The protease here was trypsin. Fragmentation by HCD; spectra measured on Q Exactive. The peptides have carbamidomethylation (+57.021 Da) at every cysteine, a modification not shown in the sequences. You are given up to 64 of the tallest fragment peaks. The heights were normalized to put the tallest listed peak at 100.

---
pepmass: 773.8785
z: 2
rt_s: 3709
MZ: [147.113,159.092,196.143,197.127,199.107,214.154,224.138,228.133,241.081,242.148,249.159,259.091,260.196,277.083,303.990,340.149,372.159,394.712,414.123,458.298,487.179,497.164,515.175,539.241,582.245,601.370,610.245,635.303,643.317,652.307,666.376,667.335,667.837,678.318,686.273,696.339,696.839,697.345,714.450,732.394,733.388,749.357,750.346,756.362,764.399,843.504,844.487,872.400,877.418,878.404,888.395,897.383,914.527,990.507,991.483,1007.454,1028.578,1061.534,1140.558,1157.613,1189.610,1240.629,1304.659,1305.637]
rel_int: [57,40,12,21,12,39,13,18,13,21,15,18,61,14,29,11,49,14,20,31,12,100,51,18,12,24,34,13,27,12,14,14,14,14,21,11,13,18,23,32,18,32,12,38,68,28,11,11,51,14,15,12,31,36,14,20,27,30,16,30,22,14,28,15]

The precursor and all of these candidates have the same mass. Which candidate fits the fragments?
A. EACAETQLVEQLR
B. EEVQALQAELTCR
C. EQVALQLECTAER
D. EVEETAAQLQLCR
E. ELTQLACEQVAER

B, namely EEVQALQAELTCR. Ion types: b and y; matched: 0 for A, 7 for B, 1 for C, 1 for D and 0 for E.

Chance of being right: 99%
Explained peaks: b2-18 = 241.081, b2 = 259.091, b3-18 = 340.149, b5-18 = 539.241, y5 = 678.318, y6 = 749.357, y7 = 877.418, y8 = 990.507, y9 = 1061.534, y10 = 1189.610